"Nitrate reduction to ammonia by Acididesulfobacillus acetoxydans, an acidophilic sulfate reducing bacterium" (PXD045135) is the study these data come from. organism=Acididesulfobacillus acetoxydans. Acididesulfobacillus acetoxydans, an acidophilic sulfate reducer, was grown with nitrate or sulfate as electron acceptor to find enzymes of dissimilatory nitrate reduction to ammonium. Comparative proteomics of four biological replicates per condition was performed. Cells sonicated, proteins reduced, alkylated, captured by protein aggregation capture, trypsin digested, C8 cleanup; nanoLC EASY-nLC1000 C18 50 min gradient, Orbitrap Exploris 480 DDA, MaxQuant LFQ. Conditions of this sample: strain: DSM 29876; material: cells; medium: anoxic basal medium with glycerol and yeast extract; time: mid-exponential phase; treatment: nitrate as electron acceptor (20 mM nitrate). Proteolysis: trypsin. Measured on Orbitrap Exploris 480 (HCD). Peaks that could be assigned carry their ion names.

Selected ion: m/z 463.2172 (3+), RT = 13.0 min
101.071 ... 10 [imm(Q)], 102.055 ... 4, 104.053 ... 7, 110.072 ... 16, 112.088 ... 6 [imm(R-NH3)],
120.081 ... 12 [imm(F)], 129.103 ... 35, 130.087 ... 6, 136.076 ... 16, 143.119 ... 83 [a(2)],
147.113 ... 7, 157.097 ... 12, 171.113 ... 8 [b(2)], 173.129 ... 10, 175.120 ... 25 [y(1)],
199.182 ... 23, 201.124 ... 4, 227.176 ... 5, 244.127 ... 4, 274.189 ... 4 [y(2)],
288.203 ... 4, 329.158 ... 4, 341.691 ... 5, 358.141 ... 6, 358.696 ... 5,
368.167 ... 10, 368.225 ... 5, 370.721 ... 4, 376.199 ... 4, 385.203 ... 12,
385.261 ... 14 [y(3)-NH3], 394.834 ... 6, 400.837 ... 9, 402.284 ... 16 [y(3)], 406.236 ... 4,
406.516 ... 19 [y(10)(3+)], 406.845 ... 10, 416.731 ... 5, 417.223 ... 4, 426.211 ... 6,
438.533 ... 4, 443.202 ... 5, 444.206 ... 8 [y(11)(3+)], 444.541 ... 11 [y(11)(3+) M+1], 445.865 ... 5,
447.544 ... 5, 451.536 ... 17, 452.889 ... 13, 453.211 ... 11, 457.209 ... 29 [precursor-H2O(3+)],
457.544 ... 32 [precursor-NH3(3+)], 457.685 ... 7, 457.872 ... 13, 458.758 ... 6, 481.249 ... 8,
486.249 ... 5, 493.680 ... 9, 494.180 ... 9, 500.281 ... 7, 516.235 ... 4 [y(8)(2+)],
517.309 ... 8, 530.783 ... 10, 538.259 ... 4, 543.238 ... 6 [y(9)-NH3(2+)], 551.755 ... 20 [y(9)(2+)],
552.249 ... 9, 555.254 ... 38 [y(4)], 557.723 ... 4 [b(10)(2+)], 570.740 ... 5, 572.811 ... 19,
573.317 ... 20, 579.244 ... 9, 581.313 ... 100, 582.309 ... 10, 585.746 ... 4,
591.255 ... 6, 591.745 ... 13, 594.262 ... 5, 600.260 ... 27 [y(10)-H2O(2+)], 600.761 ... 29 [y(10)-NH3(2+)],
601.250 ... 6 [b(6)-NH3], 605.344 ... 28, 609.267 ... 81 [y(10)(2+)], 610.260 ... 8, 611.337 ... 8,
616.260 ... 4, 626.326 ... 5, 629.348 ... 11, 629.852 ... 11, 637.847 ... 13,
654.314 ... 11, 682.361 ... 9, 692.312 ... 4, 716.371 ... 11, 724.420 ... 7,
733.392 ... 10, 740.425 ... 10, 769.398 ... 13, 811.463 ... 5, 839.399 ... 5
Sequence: GIDAFNSQDKVR with a calcium ion in place of two protons (+37.947 Da) (unlocalised) - high
Protein: Uncharacterized protein (DEACI_0266, A0A8S0X2Z7)
Location: 219-230